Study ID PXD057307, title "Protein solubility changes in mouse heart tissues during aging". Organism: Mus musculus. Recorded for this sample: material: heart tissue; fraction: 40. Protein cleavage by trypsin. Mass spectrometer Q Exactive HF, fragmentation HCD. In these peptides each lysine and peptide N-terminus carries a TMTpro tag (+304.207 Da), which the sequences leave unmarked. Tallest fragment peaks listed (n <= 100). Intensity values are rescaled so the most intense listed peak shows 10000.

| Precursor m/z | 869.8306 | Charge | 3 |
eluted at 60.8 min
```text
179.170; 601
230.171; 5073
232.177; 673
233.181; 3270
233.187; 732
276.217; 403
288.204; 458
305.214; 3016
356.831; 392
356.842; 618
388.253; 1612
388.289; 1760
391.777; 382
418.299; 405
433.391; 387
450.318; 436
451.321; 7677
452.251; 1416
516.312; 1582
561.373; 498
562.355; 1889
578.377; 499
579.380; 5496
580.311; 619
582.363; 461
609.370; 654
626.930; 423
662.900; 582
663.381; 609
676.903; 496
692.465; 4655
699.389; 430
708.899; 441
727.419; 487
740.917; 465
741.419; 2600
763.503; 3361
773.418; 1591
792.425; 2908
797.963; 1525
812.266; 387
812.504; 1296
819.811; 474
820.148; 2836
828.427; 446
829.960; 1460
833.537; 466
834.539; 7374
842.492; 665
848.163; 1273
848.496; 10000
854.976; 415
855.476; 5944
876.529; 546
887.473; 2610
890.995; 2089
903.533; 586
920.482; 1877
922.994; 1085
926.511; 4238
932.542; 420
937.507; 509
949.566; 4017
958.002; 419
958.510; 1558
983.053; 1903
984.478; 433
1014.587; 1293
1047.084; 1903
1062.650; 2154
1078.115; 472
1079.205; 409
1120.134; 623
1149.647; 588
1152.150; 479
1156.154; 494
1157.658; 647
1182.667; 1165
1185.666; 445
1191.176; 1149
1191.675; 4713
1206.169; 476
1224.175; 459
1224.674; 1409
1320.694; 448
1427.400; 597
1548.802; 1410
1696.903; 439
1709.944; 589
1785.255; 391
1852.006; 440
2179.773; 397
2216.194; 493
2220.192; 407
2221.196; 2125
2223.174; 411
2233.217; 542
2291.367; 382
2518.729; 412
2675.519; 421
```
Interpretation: M(ox)QFEQKEIDAALQK
Reliability: very high, 99%
Theoretical neutral mass: 2606.4560 Da
From protein: Nexilin (Nexn, Q7TPW1)
Taxon: Mus musculus
Observed mass: 2606.470 Da
Order not fixed by the main ion series: F3-E4
Labelled peaks: whole tag (305.214), y1 (451.321), b1 (452.251), b2-CH4SO (516.312), y2-H2O (561.373), y2-NH3 (562.355), y2 (579.380), b2 (580.311), b3-CH4SO (663.381), y3 (692.465), a3 (699.389), b6^2 (708.899), y4 (763.503), b7^2 (773.418), b4-CH4SO (792.425), y9^2 (812.504), b8^2 (829.960), y5 (834.539), p-CH4SO^3 (848.496), y10^2 (876.529), b9^2 (887.473), b5-CH4SO (920.482), b10^2 (922.994), y6-NH3 (932.542), y6 (949.566), b11^2 (958.510), b5 (984.478), y12^2 (1014.587), y7 (1062.650), b9-CH4SO (1709.944), b11-CH4SO (1852.006)